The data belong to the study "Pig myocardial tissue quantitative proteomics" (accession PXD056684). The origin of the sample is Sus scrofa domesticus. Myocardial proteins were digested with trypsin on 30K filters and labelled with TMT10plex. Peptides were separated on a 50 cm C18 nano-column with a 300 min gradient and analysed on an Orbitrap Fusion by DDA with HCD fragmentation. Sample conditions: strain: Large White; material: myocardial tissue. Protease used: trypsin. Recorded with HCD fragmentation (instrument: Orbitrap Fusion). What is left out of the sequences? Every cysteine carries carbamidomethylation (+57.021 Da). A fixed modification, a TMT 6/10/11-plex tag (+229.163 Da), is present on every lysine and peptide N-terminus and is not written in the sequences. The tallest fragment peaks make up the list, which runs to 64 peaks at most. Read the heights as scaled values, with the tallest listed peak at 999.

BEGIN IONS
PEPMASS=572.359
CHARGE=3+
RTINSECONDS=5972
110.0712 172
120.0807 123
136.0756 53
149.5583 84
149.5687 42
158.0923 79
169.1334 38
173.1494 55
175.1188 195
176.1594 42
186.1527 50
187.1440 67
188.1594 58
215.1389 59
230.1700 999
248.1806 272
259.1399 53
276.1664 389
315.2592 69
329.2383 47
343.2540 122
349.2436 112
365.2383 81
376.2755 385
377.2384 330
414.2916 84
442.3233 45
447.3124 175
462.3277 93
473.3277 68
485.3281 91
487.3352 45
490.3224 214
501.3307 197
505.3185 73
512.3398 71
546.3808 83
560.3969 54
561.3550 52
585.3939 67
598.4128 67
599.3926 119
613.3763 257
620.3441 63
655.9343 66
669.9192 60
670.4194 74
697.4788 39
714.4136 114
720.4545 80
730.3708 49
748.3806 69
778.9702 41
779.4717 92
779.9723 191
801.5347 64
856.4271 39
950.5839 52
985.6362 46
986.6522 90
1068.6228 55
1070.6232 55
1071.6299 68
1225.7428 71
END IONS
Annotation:
175.1188  y1
276.1664  y2
714.4136  y6
1225.7428  y9
613.3763  y9^2
669.9192  y10^2
377.2384  b1
490.3224  b2
501.3307  b5^2
599.3926  b7^2
655.9343  b8^2
720.4545  b9^2
158.0923  y1-NH3
259.1399  y2-NH3
349.2436  a1
462.3277  a2
512.3398  int(PGK)
120.0807  F immonium
230.1700  intact tag
670.4194  y10^2 iso1
ID: FIPGKPVLETR (very high)
Explained intensity: 51% | Bond coverage: 7 of 10 | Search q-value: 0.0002 | Residues whose order the peaks leave open: P3-K5, P6-V7